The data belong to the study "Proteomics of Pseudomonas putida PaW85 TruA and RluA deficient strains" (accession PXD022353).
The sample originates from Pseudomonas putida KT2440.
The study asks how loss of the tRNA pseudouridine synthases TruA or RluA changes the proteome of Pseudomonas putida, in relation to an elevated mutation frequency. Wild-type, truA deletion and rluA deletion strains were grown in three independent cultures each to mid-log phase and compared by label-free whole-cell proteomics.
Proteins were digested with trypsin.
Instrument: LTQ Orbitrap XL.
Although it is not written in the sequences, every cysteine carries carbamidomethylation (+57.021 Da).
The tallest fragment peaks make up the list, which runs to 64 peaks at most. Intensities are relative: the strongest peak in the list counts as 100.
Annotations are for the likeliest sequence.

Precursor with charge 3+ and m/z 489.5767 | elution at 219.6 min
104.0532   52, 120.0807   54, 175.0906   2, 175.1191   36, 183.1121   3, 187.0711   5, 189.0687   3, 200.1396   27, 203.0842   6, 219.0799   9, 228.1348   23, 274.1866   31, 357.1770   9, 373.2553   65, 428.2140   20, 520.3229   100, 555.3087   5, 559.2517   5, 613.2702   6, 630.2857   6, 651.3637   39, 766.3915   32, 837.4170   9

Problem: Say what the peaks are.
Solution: 104.0532: M immonium; 120.0807: F immonium; 175.0906: int AM-CO; 175.1191: y1+; 187.0711: int AD; 200.1396: a2+; 203.0842: int AM; 228.1348: b2+; 274.1866: y2+; 357.1770: b3+; 373.2553: y3+; 428.2140: b4+; 520.3229: y4+; 559.2517: b5+; 613.2702: b6-NH3+; 630.2857: b6+; 651.3637: y5+; 766.3915: y6+

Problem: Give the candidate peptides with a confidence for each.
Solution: NLEAMAADMFVVR (secure)

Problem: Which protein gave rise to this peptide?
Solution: Aspartate carbamoyltransferase catalytic subunit (pyrB, Q88D30), residues 109 to 121.